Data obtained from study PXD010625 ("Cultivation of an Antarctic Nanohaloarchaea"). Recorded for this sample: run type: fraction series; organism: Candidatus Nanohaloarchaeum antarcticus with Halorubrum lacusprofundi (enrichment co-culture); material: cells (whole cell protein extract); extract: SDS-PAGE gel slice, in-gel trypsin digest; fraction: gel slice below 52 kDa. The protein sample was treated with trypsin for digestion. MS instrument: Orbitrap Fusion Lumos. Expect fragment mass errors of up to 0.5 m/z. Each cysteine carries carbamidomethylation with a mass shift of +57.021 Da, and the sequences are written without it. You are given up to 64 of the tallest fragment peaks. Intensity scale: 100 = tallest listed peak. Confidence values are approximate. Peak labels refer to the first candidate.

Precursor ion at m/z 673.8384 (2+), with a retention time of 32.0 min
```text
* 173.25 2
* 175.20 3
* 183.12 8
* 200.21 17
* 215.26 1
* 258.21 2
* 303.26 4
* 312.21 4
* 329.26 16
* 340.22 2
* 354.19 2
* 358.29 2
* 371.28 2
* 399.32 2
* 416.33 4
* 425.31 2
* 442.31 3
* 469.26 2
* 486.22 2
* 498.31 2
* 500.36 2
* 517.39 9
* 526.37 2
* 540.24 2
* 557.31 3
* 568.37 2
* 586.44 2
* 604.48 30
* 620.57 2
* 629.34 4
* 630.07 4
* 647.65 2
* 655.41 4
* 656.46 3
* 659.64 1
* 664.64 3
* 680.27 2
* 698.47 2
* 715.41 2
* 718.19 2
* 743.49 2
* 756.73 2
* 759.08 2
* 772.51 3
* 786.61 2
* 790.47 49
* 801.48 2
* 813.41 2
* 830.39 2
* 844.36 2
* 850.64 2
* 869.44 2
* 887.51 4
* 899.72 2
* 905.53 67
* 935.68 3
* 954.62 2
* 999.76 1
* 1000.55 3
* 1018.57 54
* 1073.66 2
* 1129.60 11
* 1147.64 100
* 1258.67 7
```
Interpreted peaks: 175.20 = y1; 303.26 = y2; 416.33 = y3; 517.39 = y4; 604.48 = y5; 790.47 = y6; 905.53 = y7; 1018.57 = y8; 1147.64 = y9; 200.21 = b2; 329.26 = b3; 442.31 = b4; 557.31 = b5; 743.49 = b6; 586.44 = y5-H2O; 772.51 = y6-H2O; 887.51 = y7-H2O; 1000.55 = y8-H2O; 1129.60 = y9-H2O; 1258.67 = y10-NH3; 183.12 = b2-NH3; 312.21 = b3-NH3; 425.31 = b4-NH3; 540.24 = b5-NH3; 715.41 = a6
Peptide matches:
  AQELDWSTLQR [99%]
Modifications: none
Elemental formula: C58H91N17O20
Error: -0.3 ppm
Share of listed intensity explained: 84%
Bonds covered: 9 of 10
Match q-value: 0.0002